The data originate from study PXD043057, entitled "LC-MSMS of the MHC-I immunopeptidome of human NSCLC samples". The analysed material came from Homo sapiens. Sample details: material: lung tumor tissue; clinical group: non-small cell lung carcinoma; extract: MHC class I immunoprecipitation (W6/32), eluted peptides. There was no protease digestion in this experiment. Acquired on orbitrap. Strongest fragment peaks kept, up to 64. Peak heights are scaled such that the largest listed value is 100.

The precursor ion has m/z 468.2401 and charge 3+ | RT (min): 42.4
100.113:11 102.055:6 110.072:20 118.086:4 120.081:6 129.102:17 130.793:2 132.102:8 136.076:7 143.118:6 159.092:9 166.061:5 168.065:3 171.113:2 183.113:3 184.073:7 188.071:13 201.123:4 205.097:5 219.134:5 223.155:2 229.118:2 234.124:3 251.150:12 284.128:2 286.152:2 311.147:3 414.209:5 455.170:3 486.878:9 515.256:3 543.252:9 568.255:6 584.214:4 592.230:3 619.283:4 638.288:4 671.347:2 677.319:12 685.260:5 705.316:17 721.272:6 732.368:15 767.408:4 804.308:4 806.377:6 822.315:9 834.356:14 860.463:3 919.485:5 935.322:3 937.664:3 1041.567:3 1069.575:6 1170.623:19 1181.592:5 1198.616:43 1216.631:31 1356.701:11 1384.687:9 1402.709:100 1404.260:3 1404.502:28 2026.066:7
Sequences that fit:
1) REQEKLREEW: near certain
Formula: C60H95N19O20
Calculated mass: 1401.7001 Da
Source protein: LIM domain only protein 7 (LMO7, Q8WWI1)
Organism: Homo sapiens
Measured neutral mass: 1401.698 Da
Residues whose order the peaks leave open: R1-E2, R7-E8
Annotation:
205.097,y1
619.283,y4
732.368,y5
860.463,y6
286.152,b2
414.209,b3
543.252,b4
671.347,b5
1069.575,b8
1198.616,b9
767.408,b6-NH3
1181.592,b9-NH3
515.256,a4
1170.623,a9
1402.709,parent
102.055,immonium E
159.092,immonium W